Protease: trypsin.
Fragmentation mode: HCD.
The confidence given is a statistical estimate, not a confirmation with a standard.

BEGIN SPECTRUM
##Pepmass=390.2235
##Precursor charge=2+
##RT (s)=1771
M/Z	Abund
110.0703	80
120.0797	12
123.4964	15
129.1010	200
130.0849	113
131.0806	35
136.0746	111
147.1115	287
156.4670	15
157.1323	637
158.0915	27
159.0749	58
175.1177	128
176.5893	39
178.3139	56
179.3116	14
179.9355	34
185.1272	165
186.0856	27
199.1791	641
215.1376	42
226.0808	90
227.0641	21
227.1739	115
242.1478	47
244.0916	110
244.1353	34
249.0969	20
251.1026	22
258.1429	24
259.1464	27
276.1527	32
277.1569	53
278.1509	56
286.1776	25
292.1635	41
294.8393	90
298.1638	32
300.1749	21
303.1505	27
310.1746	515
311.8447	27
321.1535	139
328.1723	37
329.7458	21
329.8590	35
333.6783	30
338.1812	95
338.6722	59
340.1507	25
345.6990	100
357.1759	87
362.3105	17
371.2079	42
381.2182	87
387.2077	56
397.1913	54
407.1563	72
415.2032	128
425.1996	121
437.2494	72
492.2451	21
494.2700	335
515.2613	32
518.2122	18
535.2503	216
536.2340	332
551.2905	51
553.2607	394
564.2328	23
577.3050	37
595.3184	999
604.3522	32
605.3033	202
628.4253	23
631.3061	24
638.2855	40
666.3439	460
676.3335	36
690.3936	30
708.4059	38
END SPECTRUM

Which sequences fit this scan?
ALTGVYR
Probability: 0.99

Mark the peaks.
136.0746  Y immonium
157.1323  a2
158.0915  y1-17
175.1177  y1
185.1272  b2
258.1429  internal TGV
286.1776  b3
298.1638  y5^2+
321.1535  y2-17
338.1812  y2
345.6990  y6-18^2+
381.2182  parent-18^2+
437.2494  y3
494.2700  y4
577.3050  y5-18
595.3184  y5
690.3936  y6-18
708.4059  y6

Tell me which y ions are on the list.
y1, y2, y3, y4, y5 and y6.

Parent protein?
RNA polymerase Rpb8-domain containing protein (AAT19DRAFT_16679, A0A2T0A428, Rhodotorula toruloides), residues 208 to 214 (other genes whose proteins hold it: 3).

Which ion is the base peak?
The peak at m/z 595.3184 belongs to y5, i.e. the last 5 residues (TGVYR), charge 1+.

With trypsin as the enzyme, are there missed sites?
Missed sites: 0.